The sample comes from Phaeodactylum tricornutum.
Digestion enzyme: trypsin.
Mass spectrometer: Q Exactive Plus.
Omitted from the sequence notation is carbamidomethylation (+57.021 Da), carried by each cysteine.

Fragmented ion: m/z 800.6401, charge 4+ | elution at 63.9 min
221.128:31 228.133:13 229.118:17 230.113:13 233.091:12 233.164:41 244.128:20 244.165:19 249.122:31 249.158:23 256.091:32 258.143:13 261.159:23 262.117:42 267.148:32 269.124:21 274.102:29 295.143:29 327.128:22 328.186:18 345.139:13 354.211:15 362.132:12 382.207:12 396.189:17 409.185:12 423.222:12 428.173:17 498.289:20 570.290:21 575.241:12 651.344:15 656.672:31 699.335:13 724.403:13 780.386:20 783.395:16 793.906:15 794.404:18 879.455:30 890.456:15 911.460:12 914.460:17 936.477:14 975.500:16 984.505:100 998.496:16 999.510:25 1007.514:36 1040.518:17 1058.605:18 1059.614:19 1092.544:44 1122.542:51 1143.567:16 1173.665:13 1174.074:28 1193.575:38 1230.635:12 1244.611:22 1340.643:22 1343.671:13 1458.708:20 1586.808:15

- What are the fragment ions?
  [(423.22, "y3"), (570.29, "y4"), (699.34, "y5"), (914.46, "y7"), (1143.57, "y9"), (1244.61, "y10"), (1343.67, "y11"), (1458.71, "y12"), (1586.81, "y13"), (793.91, "y13^2+"), (984.51, "y17^2+"), (656.67, "y17^3+"), (1092.54, "y19^2+"), (1174.07, "y20^2+"), (274.10, "b3"), (345.14, "b4"), (258.14, "y2-H2O"), (975.50, "y17-H2O^2+"), (1040.52, "y18-NH3^2+"), (256.09, "b3-H2O"), (327.13, "b4-H2O"), (428.17, "b5-H2O"), (575.24, "b6-H2O"), (269.12, "internal PGN"), (382.21, "internal PGNI"), (396.19, "internal TFF"), (794.40, "y13^2+ isotope")]

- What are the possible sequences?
  1) GDTATFFLYSEPGNIKDVTTQSKEFFEK - 99%
Apparently also in the isolation window: FNFADGAVELYAER [z=2] - b2 262.12, b3 409.19, y5 651.34, y6 780.39, y7 879.46, y9 1007.51, y10 1122.54, y11 1193.58, y12 1340.64